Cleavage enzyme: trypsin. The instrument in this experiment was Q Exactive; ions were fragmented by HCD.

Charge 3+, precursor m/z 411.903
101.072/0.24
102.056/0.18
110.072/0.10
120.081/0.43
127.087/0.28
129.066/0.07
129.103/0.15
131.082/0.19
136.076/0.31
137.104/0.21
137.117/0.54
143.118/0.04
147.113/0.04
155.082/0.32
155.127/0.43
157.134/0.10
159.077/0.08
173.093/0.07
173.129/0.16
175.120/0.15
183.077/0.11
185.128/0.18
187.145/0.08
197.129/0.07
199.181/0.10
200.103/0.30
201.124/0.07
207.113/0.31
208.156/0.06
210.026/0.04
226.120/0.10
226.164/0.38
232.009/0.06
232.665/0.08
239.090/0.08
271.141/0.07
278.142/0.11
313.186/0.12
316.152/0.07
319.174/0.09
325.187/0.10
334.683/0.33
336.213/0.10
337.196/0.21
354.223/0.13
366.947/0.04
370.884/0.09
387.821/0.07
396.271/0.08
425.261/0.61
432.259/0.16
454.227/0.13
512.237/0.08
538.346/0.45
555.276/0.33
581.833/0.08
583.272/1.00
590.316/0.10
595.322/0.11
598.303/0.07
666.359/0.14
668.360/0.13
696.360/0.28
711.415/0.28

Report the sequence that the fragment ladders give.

The 3+ precursor ion, m/z 411.903, has neutral mass 1232.687 Da.

Reading from the C-terminal end, the y series starts at water plus a proton (19.018):
y1 155.127: +136.109 = K(+8.01)
y2 226.164: +71.037 = A
y3 354.223: +128.059 = Q
y4 425.261: +71.038 = A
y5 538.346: +113.085 = L/I
Step from the final y ion to the whole peptide (MH+): 695.35 = residues not identified by this step

The b-ion series, read from the N-terminus, with a start of 1.007 (one proton):
b2 159.077: +158.070 = perhaps A + S, or G + T (order unknown)
b3 325.187: +166.110 = R(+10.01)
b4 454.227: +129.040 = E
b5 583.272: +129.045 = E
b6 696.360: +113.088 = L/I

Partial sequence: [158.070 Da]R(+10)EELLAQAK(+8). Leu and Ile weigh the same, so both are written L.

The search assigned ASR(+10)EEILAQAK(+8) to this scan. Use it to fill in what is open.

AS weighs 158.069, for the gap of 158.070.
The peptide's calculated mass is 1232.684 Da.

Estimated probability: 99%
Fragment ions:
- imm Q, 101.072
- imm E, 102.056
- a2, 131.082
- y1-H2O, 137.117
- y1, 155.127
- b2, 159.077
- y2-H2O, 208.156
- y2, 226.164
- int AQA, 271.141
- int LAQ, 313.186
- b3, 325.187
- y3-H2O, 336.213
- y3-NH3, 337.196
- y3, 354.223
- y4, 425.261
- b4, 454.227
- int SR(+10)EE, 512.237
- y5, 538.346
- a5, 555.276
- y10(2+), 581.833
- b5, 583.272
- a6, 668.360
- b6, 696.360